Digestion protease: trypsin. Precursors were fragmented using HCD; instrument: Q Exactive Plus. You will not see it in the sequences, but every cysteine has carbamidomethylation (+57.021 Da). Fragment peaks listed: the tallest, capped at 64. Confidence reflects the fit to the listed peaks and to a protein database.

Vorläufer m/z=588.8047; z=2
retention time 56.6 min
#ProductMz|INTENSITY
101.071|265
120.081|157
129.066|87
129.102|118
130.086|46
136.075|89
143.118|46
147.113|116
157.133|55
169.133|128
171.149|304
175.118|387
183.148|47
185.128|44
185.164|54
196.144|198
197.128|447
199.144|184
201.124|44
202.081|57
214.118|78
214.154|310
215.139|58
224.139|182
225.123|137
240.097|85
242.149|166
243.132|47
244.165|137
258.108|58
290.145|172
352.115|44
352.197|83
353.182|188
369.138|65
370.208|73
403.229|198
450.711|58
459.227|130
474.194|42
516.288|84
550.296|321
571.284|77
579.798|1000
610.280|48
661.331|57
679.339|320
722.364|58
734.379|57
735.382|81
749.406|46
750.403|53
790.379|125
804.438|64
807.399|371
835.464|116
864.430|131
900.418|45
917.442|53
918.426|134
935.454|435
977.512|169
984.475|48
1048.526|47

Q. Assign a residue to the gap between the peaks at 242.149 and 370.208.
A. The gap is 128.059, which matches glutamine (Q), residue mass 128.059.

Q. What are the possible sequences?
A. QLQQEFLDR
Estimated confidence: 0.99
Other candidates: none found

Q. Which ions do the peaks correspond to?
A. {"175.118": "y1+", "290.145": "y2+", "403.229": "y3+", "550.296": "y4+", "679.339": "y5+", "807.399": "y6+", "935.454": "y7+", "242.149": "b2+", "370.208": "b3+", "661.331": "y5-H2O+", "790.379": "y6-NH3+", "917.442": "y7-H2O+", "918.426": "y7-NH3+", "459.227": "y7-H2O++", "224.139": "b2-H2O+", "225.123": "b2-NH3+", "352.197": "b3-H2O+", "353.182": "b3-NH3+", "610.280": "b5-NH3+", "984.475": "b8-H2O+", "101.071": "a1+", "214.154": "a2+", "579.798": "parent-H2O++", "240.097": "internal QE-H2O", "258.108": "internal QE", "120.081": "imm(F)"}

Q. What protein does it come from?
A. TFIIS N-terminal domain-containing protein (AXG93_1976s1110, A0A176VEA1), residues 275 to 283.

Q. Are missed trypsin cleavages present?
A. None were missed.

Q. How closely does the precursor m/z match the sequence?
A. theoretical_mz=588.8040; error=+1.2 ppm.

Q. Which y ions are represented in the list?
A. y1, y2, y3, y4, y5, y6 and y7.